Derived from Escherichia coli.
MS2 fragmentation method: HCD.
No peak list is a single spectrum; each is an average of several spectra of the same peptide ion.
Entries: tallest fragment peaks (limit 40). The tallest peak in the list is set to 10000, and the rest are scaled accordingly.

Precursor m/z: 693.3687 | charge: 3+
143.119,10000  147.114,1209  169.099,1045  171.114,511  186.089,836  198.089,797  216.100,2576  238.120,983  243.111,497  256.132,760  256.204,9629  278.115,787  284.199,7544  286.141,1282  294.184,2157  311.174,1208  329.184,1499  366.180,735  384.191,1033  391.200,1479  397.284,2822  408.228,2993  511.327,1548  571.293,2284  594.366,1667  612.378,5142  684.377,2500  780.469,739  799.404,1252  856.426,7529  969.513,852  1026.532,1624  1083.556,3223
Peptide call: [Carbamidomethyl]-ILINTPASQGGIGDLYNFK
Assignment confidence: 0.99
Other possibilities: none
PTMs: carbamidomethylation on the N-terminus; Calculated mass: 2077.0844 Da; Intensity explained: 99%; Protein match: Bifunctional aldehyde-alcohol dehydrogenase AdhE (adhE, P0A9Q7); Taxon: Escherichia coli; Stretches of unproven order: P6-A7, S8-Q9
Peak identities:
a1 143.119
y1 147.114
int PA 169.099
b1 171.114
int QG 186.089
int NT-H2O 198.089
int NT 216.100
int PAS-H2O 238.120
int QGG 243.111
int PAS 256.132
a2 256.204
int YN 278.115
b2 284.199
int IGD 286.141
y2 294.184
int INT-H2O 311.174
int INT 329.184
int NTPA 384.191
y3-NH3 391.200
b3 397.284
y3 408.228
b4 511.327
y4 571.293
b5-H2O 594.366
b5 612.378
y5 684.377
b7 780.469
y6 799.404
y7 856.426
y8 969.513
y9 1026.532
y10 1083.556